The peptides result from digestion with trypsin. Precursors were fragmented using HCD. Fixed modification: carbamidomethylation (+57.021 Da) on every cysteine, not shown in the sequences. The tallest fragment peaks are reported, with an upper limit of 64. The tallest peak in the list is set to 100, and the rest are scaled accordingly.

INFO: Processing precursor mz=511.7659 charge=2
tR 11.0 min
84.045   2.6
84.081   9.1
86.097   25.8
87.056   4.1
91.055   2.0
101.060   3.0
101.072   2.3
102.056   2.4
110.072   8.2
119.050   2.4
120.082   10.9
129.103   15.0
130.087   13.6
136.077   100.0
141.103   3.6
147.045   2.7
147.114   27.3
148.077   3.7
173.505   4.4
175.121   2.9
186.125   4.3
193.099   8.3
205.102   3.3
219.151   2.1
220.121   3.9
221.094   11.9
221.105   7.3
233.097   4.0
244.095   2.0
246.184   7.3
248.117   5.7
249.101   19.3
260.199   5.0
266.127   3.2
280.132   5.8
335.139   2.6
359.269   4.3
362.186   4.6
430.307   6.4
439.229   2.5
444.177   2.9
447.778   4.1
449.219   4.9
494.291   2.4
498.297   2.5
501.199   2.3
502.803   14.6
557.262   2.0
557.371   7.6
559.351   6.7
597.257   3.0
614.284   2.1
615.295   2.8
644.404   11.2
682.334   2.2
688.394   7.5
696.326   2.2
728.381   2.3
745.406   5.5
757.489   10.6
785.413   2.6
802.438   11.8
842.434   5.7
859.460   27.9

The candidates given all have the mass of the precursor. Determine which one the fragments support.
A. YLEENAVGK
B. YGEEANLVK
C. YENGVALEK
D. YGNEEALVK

Choice D, YGNEEALVK. Series b and y, matched ions: 2 for A, 6 for B, 3 for C and 10 for D.

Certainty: confident, 99%
Assigned peaks: [(136.077, "imm. Y"), (859.460, "y8"), (147.114, "y1"), (86.097, "imm. L/I"), (129.103, "y1-H2O"), (130.087, "y1-NH3"), (221.094, "b2"), (802.438, "y7"), (84.081, "imm. K-NH3"), (193.099, "a2"), (688.394, "y6"), (246.184, "y2"), (559.351, "y5"), (430.307, "y4"), (842.434, "y8-NH3"), (359.269, "y3"), (87.056, "imm. N"), (444.177, "internal-NEEA"), (335.139, "b3"), (84.045, "imm. E-H2O"), (785.413, "y7-NH3"), (102.056, "imm. E"), (244.095, "internal-NE")]